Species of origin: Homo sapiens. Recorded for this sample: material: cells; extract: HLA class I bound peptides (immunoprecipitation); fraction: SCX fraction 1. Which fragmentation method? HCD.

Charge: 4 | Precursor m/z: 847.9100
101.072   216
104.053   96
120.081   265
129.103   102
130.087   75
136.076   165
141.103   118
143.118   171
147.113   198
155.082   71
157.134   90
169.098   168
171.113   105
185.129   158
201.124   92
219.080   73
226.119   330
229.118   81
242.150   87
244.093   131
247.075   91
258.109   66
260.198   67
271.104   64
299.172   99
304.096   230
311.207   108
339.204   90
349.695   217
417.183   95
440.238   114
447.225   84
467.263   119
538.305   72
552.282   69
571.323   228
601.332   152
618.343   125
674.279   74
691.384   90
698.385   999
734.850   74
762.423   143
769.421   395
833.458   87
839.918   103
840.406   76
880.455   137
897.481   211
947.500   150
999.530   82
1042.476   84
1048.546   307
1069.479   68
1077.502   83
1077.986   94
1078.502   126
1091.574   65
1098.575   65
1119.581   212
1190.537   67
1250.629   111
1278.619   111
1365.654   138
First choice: DMGLQEMAGQLQAATHQGSGAAPAGIQAPPQSAAK 90%
Mods: none | Cleavages seen: 10 of 34 | Measured neutral mass: 3387.611 Da | Stretches of unproven order: D1-M2, Q5-E6, M7-A22, P23-I26, P30-A34
Interpreted peaks: immonium Q (101.072), immonium M (104.053), y1-H2O+ (129.103), y1-NH3+ (130.087), y1+ (147.113), y2-NH3+ (201.124), a2+ (219.080), internal PAG (226.119), internal AGI (242.150), b2+ (247.075), internal GLQ (299.172), b3+ (304.096), internal PAGI (339.204), y7++ (349.695), b4+ (417.183), y9-H2O++ (440.238), internal PAGIQ (467.263), internal PPQSAA (552.282), y6+ (601.332), y13++ (618.343), b6+ (674.279), y7+ (698.385), y8+ (769.421), y9-NH3+ (880.455), y9+ (897.481)